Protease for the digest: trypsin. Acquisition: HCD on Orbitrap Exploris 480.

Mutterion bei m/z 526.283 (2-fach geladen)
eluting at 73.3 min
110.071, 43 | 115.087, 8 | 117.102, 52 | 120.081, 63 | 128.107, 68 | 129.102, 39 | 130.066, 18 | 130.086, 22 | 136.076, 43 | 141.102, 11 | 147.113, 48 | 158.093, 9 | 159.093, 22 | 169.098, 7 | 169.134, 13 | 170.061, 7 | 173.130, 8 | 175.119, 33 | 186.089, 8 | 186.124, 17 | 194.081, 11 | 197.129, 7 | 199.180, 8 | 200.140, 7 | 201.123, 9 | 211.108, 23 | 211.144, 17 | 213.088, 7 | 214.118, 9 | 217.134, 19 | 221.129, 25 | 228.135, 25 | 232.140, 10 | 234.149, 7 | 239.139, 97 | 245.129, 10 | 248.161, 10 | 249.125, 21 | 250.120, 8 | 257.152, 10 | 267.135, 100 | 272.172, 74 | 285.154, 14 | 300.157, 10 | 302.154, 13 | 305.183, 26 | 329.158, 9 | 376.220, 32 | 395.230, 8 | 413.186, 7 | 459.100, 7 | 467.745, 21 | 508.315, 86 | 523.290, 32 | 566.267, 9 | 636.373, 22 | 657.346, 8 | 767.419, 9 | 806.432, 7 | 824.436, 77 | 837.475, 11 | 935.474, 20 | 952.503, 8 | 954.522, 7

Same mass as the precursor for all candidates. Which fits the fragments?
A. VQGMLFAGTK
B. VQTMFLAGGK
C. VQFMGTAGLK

Answer: A

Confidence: 99%
Peaks accounted for:
y1 +K: 147.113
y2 +T: 248.161
y3 +G: 305.183
y4 +A: 376.220
y5 +F: 523.290
y6 +L: 636.373
y7 +M: 767.419
y8 +G: 824.436
y9 +Q: 952.503
b2 +VQ: 228.135
b3 +G: 285.154
y1-18: 129.102
y1-17: 130.086
y8-18: 806.432
y9-17: 935.474
y9-18(2+): 467.745
b2-17: 211.108
a2: 200.140
internal GML: 302.154
imm(F): 120.081